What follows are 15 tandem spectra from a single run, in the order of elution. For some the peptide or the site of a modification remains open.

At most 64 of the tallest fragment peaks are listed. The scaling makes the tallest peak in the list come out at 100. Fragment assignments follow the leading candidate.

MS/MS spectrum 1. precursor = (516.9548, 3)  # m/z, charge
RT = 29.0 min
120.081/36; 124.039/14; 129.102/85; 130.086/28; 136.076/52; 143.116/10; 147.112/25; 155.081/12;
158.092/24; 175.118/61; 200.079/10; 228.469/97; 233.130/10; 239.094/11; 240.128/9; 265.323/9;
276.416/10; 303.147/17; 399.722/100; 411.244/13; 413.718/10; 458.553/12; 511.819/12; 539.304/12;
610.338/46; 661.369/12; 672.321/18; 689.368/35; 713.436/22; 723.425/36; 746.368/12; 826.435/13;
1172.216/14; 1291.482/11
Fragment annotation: y1 at 175.12; y3 at 411.24; y4 at 539.30; y5 at 610.34; y6 at 723.43; b6 at 689.37; b7 at 826.44; b7(2+) at 413.72; y1-NH3 at 158.09; imm(F) at 120.08
Peptide call: AFRLNSHLAQHVR (0.99)
Theoretical neutral mass: 1547.8433 Da; Mass error: -0.5 ppm; Matched intensity: 32%; Cleavages seen: 6 of 12; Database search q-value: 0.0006

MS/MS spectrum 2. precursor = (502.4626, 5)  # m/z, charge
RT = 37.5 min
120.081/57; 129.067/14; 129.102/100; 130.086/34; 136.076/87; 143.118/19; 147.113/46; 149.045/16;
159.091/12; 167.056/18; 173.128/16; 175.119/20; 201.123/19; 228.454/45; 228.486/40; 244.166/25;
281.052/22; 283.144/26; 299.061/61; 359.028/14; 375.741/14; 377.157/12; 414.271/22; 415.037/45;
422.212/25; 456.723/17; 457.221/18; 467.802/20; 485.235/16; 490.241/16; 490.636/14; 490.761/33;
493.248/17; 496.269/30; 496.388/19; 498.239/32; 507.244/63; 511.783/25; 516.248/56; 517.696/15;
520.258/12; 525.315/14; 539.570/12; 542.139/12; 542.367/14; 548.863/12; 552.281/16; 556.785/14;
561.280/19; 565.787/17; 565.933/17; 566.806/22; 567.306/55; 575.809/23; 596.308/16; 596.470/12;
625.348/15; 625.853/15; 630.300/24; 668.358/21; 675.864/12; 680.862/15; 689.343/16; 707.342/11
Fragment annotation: y1 at 147.11; y4 at 414.27; y5 at 542.37; y9(2+) at 511.78; y10(2+) at 575.81; y11(2+) at 625.35; b2 at 201.12; b7(2+) at 422.21; b9(2+) at 516.25; b10(2+) at 565.79; b11(2+) at 630.30; y1-H2O at 129.10; y1-NH3 at 130.09; y10-H2O(2+) at 566.81; y10-NH3(2+) at 567.31; y12-H2O(2+) at 680.86; b8-H2O(2+) at 456.72; b9-H2O(2+) at 507.24; b10-H2O(2+) at 556.79; a2 at 173.13; imm(F) at 120.08; b8-H2O(2+) isotope at 457.22; y11(2+) isotope at 625.85
Peptide call: VTFRHDSSTVEVQDDHIKGPLK (0.90)
Theoretical neutral mass: 2507.2769 Da; Mass error: -0.1 ppm; Matched intensity: 44%; Cleavages seen: 10 of 21; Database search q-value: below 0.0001

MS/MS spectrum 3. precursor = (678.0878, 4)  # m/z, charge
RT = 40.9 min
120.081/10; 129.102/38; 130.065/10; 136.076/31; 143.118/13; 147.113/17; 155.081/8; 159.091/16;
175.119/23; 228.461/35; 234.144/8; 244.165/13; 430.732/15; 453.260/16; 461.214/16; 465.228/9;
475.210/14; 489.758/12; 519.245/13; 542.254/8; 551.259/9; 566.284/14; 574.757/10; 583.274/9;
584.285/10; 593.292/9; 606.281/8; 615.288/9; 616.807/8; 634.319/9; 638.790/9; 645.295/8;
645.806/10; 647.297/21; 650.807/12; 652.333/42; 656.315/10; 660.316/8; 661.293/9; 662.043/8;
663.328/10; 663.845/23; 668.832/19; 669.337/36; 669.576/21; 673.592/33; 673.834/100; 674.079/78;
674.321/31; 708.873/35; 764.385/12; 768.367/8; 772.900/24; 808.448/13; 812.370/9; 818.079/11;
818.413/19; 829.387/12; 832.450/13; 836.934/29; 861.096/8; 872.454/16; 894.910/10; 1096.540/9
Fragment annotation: y1 at 175.12; y7(2+) at 430.73; y10(2+) at 566.28; y11(2+) at 616.81; y12(2+) at 652.33; y13(2+) at 708.87; y14(2+) at 772.90; y15(2+) at 836.93; y16(2+) at 872.45; y22(3+) at 818.08; y23(3+) at 861.10; b7 at 829.39; b9(2+) at 519.25; b10(2+) at 583.27; b11(2+) at 647.30; b18(3+) at 660.32; y14-NH3(2+) at 764.39; b7-NH3 at 812.37; b8-NH3(2+) at 475.21; b10-NH3(2+) at 574.76; b11-NH3(2+) at 638.79; precursor-H2O(4+) at 673.59; precursor-NH3(4+) at 673.83; precursor-NH3(4+) isotope at 674.08; y22(3+) isotope at 818.41
Peptide call: QEATRQDHAQQLATAAEEREASLR (0.99)
Theoretical neutral mass: 2708.3226 Da; Mass error: -0.2 ppm; Matched intensity: 50%; Cleavages seen: 13 of 23; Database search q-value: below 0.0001

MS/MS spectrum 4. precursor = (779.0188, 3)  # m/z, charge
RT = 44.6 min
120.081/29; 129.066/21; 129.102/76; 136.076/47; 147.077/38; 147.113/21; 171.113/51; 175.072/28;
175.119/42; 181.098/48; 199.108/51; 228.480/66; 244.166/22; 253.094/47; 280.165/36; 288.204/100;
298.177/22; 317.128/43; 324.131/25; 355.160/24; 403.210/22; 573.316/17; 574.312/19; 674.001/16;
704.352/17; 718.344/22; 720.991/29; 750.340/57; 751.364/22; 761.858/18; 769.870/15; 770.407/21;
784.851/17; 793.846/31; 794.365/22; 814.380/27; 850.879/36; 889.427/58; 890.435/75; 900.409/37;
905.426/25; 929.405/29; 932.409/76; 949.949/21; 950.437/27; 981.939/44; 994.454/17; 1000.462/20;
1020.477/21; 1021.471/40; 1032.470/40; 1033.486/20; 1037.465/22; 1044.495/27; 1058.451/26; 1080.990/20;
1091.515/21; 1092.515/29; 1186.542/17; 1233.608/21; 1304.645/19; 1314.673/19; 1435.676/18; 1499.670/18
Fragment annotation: y1 at 175.12; y2 at 288.20; y6 at 814.38; y7 at 929.41; y8 at 1058.45; y9 at 1186.54; y12 at 1499.67; y12(2+) at 750.34; y13(2+) at 793.85; y14(2+) at 850.88; y15(2+) at 932.41; y16(2+) at 981.94; y17(2+) at 1032.47; y18(2+) at 1080.99; b2 at 175.07; y8-CH4SO at 994.45; y12-CH4SO at 1435.68; y12-CH4SO(2+) at 718.34; y13-CH4SO(2+) at 761.86; y13-H2O(2+) at 784.85; y15-CH4SO(2+) at 900.41; y16-CH4SO(2+) at 949.95; y17-CH4SO(2+) at 1000.46; b4-H2O at 355.16; a2 at 147.08; int PTV-H2O at 280.17; int PTV at 298.18; imm(Y) at 136.08
Peptide call: SSPTVYNSPTDKEDYM[+15.9949]TDLR (0.99)
Theoretical neutral mass: 2334.0322 Da; Mass error: +1.0 ppm; Matched intensity: 45%; Cleavages seen: 13 of 19; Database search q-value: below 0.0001
Likely co-fragmented peptide: MGQM[+15.9949]AMGGAMGINNR [z=2] - b3 at 317.13; y6 at 704.35; y9 at 889.43; y10 at 1020.48; y11 at 1091.52

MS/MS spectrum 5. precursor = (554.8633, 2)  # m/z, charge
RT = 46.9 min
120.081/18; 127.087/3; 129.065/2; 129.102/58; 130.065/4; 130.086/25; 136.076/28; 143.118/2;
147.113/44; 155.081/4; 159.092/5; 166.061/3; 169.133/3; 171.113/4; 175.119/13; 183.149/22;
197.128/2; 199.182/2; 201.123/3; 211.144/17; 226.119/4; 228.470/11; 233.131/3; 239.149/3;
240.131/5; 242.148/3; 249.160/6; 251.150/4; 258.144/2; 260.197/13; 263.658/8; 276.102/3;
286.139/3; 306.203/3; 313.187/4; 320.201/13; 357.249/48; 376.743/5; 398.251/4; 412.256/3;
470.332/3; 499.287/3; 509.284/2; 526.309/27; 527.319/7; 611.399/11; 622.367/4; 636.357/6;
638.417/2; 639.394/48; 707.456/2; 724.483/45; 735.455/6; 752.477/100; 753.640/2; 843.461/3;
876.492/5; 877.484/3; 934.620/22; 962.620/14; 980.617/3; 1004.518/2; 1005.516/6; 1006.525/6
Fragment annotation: y1 at 147.11; y2 at 260.20; y3 at 357.25; y4 at 470.33; b3 at 398.25; b4 at 526.31; b4(2+) at 263.66; b5 at 639.39; b5(2+) at 320.20; b6 at 752.48; b6(2+) at 376.74; b8 at 962.62; y1-H2O at 129.10; y1-NH3 at 130.09; b4-NH3 at 509.28; b5-NH3 at 622.37; b6-NH3 at 735.46; a5 at 611.40; a6 at 724.48; a8 at 934.62; int LP-CO at 183.15; int LP at 211.14; int LQ at 242.15
Peptide call: RLQQLLPLK (0.99)
Theoretical neutral mass: 1107.7128 Da; Mass error: -0.7 ppm; Matched intensity: 73%; Cleavages seen: 6 of 8; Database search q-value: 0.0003

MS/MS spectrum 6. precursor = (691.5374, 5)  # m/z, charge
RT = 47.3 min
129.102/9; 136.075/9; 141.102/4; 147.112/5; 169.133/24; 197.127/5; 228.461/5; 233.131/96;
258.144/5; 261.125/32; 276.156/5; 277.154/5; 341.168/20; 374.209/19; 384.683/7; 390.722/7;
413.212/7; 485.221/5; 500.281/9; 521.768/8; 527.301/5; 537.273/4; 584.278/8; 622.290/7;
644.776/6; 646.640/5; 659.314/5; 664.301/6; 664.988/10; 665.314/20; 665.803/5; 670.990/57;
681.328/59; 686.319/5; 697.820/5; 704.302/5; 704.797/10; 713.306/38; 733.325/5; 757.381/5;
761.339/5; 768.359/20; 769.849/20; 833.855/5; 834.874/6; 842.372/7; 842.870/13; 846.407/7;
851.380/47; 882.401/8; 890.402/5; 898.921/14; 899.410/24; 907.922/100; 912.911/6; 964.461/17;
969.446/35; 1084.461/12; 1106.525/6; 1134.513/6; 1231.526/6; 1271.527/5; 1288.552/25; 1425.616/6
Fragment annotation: y1 at 147.11; y5 at 500.28; y7 at 757.38; b11(3+) at 413.21; y1-H2O at 129.10; b2-H2O at 197.13
Peptide call: ITHKGEIEIESDAPMKEQEAAM[+15.9949]EIQEPAANK (0.45); else ITHKGEIEIESDAPM[+15.9949]KEQEAAMEIQEPAANK (0.15)

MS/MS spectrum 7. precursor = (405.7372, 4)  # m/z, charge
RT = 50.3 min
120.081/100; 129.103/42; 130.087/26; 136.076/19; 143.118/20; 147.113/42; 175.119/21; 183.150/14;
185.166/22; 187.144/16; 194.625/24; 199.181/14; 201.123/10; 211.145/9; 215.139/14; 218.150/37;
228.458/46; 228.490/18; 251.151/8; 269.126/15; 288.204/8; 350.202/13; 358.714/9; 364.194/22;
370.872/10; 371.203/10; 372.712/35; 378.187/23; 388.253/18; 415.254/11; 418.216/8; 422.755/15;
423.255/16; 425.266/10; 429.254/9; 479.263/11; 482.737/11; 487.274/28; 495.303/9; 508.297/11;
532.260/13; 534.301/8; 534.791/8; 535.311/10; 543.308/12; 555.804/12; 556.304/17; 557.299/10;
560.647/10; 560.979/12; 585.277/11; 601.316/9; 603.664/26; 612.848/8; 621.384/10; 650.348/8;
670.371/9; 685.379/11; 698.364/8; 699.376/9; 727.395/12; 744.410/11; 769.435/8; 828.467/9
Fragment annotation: y1 at 147.11; y2 at 218.15; y4 at 388.25; y6 at 650.35; b6 at 744.41; b6(2+) at 372.71; b7(2+) at 429.25; b9(2+) at 543.31; y1-H2O at 129.10; y1-NH3 at 130.09; y2-NH3 at 201.12; b6-NH3 at 727.40; b6-NH3(2+) at 364.19; b9-H2O(2+) at 534.30; b9-NH3(2+) at 534.79; int EHVI at 479.26; int HVIH at 487.27; imm(F) at 120.08
Peptide call: KEHVIHIIDFGLAK (0.99)
Theoretical neutral mass: 1618.9195 Da; Mass error: +0.1 ppm; Matched intensity: 41%; Cleavages seen: 7 of 13; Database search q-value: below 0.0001

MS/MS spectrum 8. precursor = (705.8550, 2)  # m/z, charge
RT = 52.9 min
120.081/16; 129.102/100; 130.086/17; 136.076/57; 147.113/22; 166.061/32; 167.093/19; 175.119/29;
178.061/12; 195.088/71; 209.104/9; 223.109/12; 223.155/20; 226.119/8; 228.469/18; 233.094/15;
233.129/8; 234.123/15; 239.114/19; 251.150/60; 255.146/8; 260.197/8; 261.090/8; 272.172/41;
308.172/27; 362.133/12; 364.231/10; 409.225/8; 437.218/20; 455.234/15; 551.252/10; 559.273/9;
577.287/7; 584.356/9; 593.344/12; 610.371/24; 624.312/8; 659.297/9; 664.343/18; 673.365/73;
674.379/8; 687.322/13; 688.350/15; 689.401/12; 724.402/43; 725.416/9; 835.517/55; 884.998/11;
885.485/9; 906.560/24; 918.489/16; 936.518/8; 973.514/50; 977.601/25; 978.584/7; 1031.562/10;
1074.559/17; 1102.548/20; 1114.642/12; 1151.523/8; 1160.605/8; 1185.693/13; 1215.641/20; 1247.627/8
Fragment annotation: y1 at 147.11; y2 at 260.20; y6 at 724.40; y8 at 918.49; y9 at 1031.56; y10 at 1160.61; y11 at 1247.63; b6 at 687.32; b10 at 1151.52; y1-H2O at 129.10; y1-NH3 at 130.09; b2-H2O at 233.09; b3-H2O at 362.13; a2 at 223.11; int LGH at 308.17; imm(F) at 120.08; imm(Y) at 136.08
Peptide call: YSELGHPFGYLK (0.99)
Theoretical neutral mass: 1409.6980 Da; Mass error: -1.8 ppm; Matched intensity: 30%; Cleavages seen: 7 of 11; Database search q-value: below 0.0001
Likely co-fragmented peptide: IHIGENPYKNADGLIAHAAPKPPQLR [z=4] - y1 at 175.12; b2 at 251.15; b3 at 364.23; y5 at 610.37; b6 at 664.34; y7 at 835.52; y10 at 1114.64

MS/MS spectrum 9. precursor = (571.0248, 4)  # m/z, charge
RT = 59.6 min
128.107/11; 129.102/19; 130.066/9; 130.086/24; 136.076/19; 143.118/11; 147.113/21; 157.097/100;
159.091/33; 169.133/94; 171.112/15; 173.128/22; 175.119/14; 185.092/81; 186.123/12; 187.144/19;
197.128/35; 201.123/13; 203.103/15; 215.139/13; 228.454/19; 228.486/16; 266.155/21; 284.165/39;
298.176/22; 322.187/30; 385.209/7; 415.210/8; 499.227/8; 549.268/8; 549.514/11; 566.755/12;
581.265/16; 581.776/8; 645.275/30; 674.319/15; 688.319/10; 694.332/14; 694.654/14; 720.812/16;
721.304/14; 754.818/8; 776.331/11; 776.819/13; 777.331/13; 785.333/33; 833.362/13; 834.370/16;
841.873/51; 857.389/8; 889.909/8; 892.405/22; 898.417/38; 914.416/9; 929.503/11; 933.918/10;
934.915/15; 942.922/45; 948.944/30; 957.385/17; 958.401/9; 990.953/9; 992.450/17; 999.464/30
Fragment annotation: y1 at 175.12; y2 at 322.19; y12(2+) at 720.81; y13(2+) at 785.33; y14(2+) at 841.87; y15(2+) at 898.42; y16(2+) at 948.94; y17(2+) at 999.46; y19(4+) at 549.27; b2 at 185.09; b4 at 385.21; y13-H2O(2+) at 776.33; y13-NH3(2+) at 776.82; y14-NH3(2+) at 833.36; y15-NH3(2+) at 889.91; y17-NH3(2+) at 990.95; a2 at 157.10; int LG-CO at 143.12; int PV-CO at 169.13; int LG at 171.11; int VT-CO at 173.13; int TL-CO at 187.14; int PV at 197.13; int VT at 201.12; int TT at 203.10; int TL at 215.14; int PVT at 298.18; y19(4+) isotope at 549.51
Peptide call: SPVTTLLECM[+15.9949]HKLGNSCEFR (0.90)
Theoretical neutral mass: 2280.0701 Da; Mass error: -0.0 ppm; Matched intensity: 56%; Cleavages seen: 10 of 19; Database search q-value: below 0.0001

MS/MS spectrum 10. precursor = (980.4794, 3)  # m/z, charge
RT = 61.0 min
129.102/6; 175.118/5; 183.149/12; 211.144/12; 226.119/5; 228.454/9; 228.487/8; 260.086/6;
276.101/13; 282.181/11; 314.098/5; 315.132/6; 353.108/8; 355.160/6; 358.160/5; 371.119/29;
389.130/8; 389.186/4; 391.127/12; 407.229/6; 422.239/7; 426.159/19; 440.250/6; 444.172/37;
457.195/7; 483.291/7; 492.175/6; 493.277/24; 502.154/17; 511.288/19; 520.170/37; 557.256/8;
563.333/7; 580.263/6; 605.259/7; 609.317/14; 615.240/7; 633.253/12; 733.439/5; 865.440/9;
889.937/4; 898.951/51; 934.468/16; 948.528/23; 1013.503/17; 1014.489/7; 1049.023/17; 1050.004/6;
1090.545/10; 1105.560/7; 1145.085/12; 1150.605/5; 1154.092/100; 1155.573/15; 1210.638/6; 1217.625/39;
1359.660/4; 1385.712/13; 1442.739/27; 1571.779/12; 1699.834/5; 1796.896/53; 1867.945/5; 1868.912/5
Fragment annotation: y3 at 407.23; y4 at 563.33; y6 at 733.44; y8 at 948.53; y11 at 1217.63; y11(2+) at 609.32; y13 at 1385.71; y14 at 1442.74; y15 at 1571.78; y17 at 1699.83; y18 at 1796.90; y18(2+) at 898.95; y19 at 1867.95; y19(2+) at 934.47; y21(2+) at 1013.50; y22(2+) at 1049.02; y23(2+) at 1105.56; y24(2+) at 1154.09; y25(2+) at 1210.64; b4 at 389.13; b5 at 520.17; b6 at 633.25; y1-H2O at 129.10; y18-H2O(2+) at 889.94; y24-H2O(2+) at 1145.09; b3-H2O at 314.10; b4-H2O at 371.12; b5-H2O at 502.15; b6-H2O at 615.24; a5 at 492.18; a6 at 605.26; int IP-CO at 183.15; int IP at 211.14; int APG at 226.12; int DSG at 260.09; int SGM at 276.10; int PLA at 282.18; int GAEG at 315.13; int PGAE at 355.16; int SGMI at 389.19; int DSGM at 391.13; int PLAGT at 440.25; int PLAGTA at 511.29
Peptide call: EDSGMIPLAGTAPGAEGPAPGDSQAVRPYK (0.99)
Theoretical neutral mass: 2938.4131 Da; Mass error: +1.1 ppm; Matched intensity: 76%; Cleavages seen: 17 of 29; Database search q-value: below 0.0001

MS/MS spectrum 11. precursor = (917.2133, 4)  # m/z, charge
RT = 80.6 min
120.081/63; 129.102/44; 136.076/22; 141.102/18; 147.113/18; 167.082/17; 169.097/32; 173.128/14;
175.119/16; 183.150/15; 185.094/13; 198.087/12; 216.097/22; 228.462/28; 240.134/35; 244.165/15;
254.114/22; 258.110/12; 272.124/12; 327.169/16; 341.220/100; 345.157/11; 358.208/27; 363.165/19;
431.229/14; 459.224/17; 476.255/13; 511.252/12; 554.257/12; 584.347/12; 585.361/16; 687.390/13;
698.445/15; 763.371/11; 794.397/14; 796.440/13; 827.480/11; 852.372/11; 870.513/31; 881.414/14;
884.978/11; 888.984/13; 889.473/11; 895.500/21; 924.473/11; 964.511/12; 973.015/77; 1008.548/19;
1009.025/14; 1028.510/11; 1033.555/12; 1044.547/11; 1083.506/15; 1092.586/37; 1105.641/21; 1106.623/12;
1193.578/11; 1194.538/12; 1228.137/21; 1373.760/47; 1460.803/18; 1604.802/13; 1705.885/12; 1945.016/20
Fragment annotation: y1 at 147.11; y2 at 244.17; y3 at 341.22; y8 at 870.51; y12 at 1373.76; y12(2+) at 687.39; y13 at 1460.80; y16 at 1705.89; y17(2+) at 888.98; y18(2+) at 924.47; y19 at 1945.02; y19(2+) at 973.02; y20(2+) at 1008.55; y22(2+) at 1092.59; y25(2+) at 1228.14; b2 at 216.10; b3 at 363.17; b4 at 476.26; y1-H2O at 129.10; y19-NH3(2+) at 964.51; b2-H2O at 198.09; b3-H2O at 345.16; b4-NH3 at 459.22; b7-H2O at 763.37; b11-H2O at 1193.58; b11-NH3 at 1194.54; int PA-CO at 141.10; int SP-H2O at 167.08; int PA at 169.10; int SP at 185.09; int PAA at 240.13; int SPS-H2O at 254.11; int SPS at 272.12; int SPAA at 327.17; int PSSPAA at 511.25; imm(F) at 120.08
Peptide call: QSFLFGTQNTSPSSPAAPAASSASPMFKPIFTAPPK (0.90)
Theoretical neutral mass: 3664.8236 Da; Mass error: +0.1 ppm; Matched intensity: 68%; Cleavages seen: 16 of 35; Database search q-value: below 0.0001

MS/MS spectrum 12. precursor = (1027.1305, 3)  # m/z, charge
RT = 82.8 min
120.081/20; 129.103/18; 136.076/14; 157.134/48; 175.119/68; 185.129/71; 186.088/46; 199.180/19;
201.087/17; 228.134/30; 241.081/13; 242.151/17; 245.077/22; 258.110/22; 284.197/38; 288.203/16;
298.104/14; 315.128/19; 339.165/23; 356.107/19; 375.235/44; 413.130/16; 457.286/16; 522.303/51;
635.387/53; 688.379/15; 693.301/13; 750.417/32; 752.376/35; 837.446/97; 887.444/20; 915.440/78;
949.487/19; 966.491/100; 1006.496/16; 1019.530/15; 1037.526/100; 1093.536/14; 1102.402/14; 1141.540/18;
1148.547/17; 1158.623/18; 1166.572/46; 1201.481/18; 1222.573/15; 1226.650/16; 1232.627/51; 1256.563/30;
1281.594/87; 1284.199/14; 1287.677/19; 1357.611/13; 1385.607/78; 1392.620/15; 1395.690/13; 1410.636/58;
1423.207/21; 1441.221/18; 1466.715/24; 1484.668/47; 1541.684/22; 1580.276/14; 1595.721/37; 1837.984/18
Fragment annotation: y1 at 175.12; y2 at 288.20; y3 at 375.24; y4 at 522.30; y5 at 635.39; y6 at 750.42; y7 at 837.45; y8 at 966.49; y9 at 1037.53; y10 at 1166.57; y11 at 1281.59; y12 at 1410.64; y14 at 1595.72; b2 at 185.13; b3 at 284.20; b7 at 752.38; b8 at 915.44; b10 at 1141.54; b11 at 1256.56; b12 at 1385.61; b12(2+) at 693.30; b13 at 1484.67; b14 at 1541.68; y12-H2O at 1392.62; a2 at 157.13; a8 at 887.44; a12 at 1357.61; int GQ at 186.09; int EA at 201.09; int ED at 245.08; int QE at 258.11; int GQE at 315.13; imm(F) at 120.08; imm(Y) at 136.08
Peptide call: ALVLDCHYPEDEVGQEDEAESDIFSIR (0.99)
Theoretical neutral mass: 3078.3764 Da; Mass error: -2.2 ppm; Matched intensity: 73%; Cleavages seen: 21 of 26; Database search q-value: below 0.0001

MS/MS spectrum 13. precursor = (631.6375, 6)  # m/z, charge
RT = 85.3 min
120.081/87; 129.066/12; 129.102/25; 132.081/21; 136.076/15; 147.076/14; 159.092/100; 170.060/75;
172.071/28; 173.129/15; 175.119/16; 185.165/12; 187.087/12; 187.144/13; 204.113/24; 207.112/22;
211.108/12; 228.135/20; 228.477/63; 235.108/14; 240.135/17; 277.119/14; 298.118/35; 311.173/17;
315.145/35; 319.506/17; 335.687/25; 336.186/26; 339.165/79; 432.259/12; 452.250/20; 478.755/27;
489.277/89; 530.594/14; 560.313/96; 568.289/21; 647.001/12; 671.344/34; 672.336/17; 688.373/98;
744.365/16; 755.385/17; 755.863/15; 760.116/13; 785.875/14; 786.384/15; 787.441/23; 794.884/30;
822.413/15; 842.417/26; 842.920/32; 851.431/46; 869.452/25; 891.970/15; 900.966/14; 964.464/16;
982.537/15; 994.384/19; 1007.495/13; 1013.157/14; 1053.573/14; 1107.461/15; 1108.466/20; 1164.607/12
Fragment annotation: y1 at 175.12; y5(2+) at 336.19; y7(2+) at 478.76; y7(3+) at 319.51; y12(2+) at 744.37; y13(2+) at 794.88; y14(2+) at 851.43; y15(2+) at 900.97; b2 at 315.15; y13-H2O(2+) at 785.88; y14-H2O(2+) at 842.42; y14-NH3(2+) at 842.92; b2-NH3 at 298.12; imm(F) at 120.08; imm(W) at 159.09; y13-H2O(2+) isotope at 786.38
Peptide call: WQISSFEEQDAHELFHVITSSLEDERDRQPR (0.90)
Theoretical neutral mass: 3783.7877 Da; Mass error: -1.7 ppm; Matched intensity: 30%; Cleavages seen: 8 of 30; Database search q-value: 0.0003

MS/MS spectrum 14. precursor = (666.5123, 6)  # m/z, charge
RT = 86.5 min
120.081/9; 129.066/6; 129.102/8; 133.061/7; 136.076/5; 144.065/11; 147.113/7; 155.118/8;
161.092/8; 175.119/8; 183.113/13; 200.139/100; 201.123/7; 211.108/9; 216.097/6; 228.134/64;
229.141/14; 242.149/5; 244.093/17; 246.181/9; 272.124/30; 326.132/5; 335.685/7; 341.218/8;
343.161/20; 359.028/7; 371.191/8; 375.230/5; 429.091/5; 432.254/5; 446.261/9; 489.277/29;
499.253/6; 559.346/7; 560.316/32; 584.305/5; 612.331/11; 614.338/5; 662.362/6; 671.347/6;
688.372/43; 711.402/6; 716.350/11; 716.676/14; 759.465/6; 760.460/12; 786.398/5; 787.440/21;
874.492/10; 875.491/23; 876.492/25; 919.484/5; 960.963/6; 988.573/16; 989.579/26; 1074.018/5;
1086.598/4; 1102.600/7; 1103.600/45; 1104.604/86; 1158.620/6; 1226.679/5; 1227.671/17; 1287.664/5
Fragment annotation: y1 at 175.12; y5 at 662.36; y12(2+) at 786.40; y15(2+) at 960.96; y17(2+) at 1074.02; y17(3+) at 716.35; b2 at 242.15; b8-H2O at 876.49; b10-H2O at 1103.60; b10-NH3 at 1104.60; int LQV at 341.22; imm(F) at 120.08
Peptide call: LQTTVHTLQVIIDGLSQPESFDFRTDFDKPDFKR (0.60)

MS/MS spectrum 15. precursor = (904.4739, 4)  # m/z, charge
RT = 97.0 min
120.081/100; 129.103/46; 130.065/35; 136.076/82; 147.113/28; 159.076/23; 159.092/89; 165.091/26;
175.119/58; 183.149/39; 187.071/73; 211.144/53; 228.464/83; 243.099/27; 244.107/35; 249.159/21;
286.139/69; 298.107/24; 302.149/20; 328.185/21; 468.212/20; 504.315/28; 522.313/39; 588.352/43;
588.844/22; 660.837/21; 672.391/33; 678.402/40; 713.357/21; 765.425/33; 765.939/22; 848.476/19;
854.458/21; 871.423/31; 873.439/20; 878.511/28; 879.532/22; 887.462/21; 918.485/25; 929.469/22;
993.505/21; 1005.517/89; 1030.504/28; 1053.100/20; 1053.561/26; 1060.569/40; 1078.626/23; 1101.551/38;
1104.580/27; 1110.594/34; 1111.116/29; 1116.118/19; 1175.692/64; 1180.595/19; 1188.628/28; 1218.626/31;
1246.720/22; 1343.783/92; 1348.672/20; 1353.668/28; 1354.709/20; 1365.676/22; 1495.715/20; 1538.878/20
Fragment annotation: y1 at 175.12; y4 at 522.31; y6 at 678.40; y8 at 878.51; y10 at 1078.63; y11 at 1175.69; y11(2+) at 588.35; y12 at 1246.72; y13 at 1343.78; y13(2+) at 672.39; y14(2+) at 765.43; y20(2+) at 1116.12; y30(3+) at 1110.59; b2 at 187.07; b3 at 286.14; a2 at 159.08; int VLD at 328.19; imm(F) at 120.08; imm(W) at 159.09
Peptide call: GEVLDPTAANRMEPLWTGFWPAPSLSLGVPLHR (0.90)
Theoretical neutral mass: 3613.8504 Da; Mass error: +4.5 ppm; Matched intensity: 40%; Cleavages seen: 12 of 32; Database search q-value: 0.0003

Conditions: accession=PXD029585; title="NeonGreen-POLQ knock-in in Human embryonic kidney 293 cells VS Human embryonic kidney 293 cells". Source species: Homo sapiens. Pull-down of endogenously NeonGreen-tagged DNA polymerase theta (Polθ) from nuclear extracts of HEK-293T knock-in cells to identify its binding partners, compared with the same beads incubated in extracts of untagged parental HEK cells. The study addresses how Polθ repairs DNA double-strand breaks in mitosis and interacts with homologous recombination proteins; three independent experiments were analysed. Conditions of this sample: strain: HEK-293T; material: nuclear extract; extract: mNeonGreen-Trap immunoprecipitation. Protein cleavage by trypsin. Spectra from Orbitrap Exploris 480, fragmentation method HCD.